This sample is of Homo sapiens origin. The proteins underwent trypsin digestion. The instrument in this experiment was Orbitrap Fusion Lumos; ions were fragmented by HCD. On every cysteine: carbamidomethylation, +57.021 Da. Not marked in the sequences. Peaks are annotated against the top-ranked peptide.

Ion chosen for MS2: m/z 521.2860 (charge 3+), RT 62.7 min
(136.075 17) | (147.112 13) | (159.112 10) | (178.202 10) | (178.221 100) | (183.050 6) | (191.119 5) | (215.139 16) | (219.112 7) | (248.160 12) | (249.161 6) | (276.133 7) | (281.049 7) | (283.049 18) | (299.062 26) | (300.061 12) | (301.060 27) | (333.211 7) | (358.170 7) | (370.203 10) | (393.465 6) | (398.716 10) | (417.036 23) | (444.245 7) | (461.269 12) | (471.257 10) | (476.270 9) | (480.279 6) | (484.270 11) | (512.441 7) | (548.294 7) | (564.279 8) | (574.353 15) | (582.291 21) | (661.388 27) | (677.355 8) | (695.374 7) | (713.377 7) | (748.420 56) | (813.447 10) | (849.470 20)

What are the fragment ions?
147.112 y(1), 215.139 a(2), 333.211 y(3), 398.716 b(6)-H2O++, 444.245 y(4)-NH3, 461.269 y(4), 471.257 LK[+114.0429]D internal, 574.353 y(5), 582.291 b(4)-H2O, 661.388 y(6), 695.374 b(5)-H2O, 713.377 b(5), 748.420 y(7), 849.470 y(8)

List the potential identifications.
{"ELK[+114.0429]DLTSSLQSVK": "99%"}

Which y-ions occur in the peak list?
y1, y3, y4, y5, y6, y7 and y8.

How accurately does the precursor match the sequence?
The calculated m/z is 521.2859, so the error is +0.2 ppm.